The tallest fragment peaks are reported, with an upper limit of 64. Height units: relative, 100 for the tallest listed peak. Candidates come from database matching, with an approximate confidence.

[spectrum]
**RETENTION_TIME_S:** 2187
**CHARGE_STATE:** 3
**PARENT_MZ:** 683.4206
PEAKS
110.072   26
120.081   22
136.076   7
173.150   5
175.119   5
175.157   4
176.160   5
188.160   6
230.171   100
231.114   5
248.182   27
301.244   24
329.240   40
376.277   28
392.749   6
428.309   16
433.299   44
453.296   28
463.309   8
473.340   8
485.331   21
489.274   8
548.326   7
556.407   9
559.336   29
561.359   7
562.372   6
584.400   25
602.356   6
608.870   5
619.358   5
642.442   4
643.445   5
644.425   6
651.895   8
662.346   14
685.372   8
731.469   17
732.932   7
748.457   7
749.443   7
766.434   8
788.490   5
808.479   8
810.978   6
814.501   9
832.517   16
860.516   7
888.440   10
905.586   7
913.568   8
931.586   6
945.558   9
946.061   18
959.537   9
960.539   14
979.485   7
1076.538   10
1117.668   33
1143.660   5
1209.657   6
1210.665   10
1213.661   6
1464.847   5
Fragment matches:
376.277	y1+
433.299	y2+
548.326	y3+
905.586	y4+
453.296	y4++
1117.668	y6+
559.336	y6++
608.870	y7++
1464.847	y9+
732.932	y9++
810.978	y11++
860.516	y12++
329.240	b1+
428.309	b2+
485.331	b3+
584.400	b4+
731.469	b5+
832.517	b6+
931.586	b7+
1143.660	b9+
808.479	b11++
814.501	b6-H2O+
913.568	b7-H2O+
301.244	a1+
556.407	a4+
685.372	int(PDK[TMT6plex]D)
120.081	imm(F)
230.171	cleaved tag
First choice: [TMT6plex]-VVGVFTVPDK[TMT6plex]DGK[TMT6plex] (prob. 0.99)
Chemical formula: C86[13C]12H161N18[15N]3O25; Calculated mass: 2047.2286 Da; Error: +5.5 ppm; Explained intensity: 64%; Measured neutral mass: 2047.240 Da; Order not fixed by the main ion series: P8-D9

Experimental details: Species sampled: Homo sapiens. Conditions of this sample: run type: fraction series; material: synovial tissue; mixed groups: rheumatoid arthritis pools and osteoarthritis pools; extract: high pH reversed-phase peptide fraction. The peptides come from proteins digested with trypsin. The mass spectrometer used was Q Exactive, with HCD as the fragmentation method.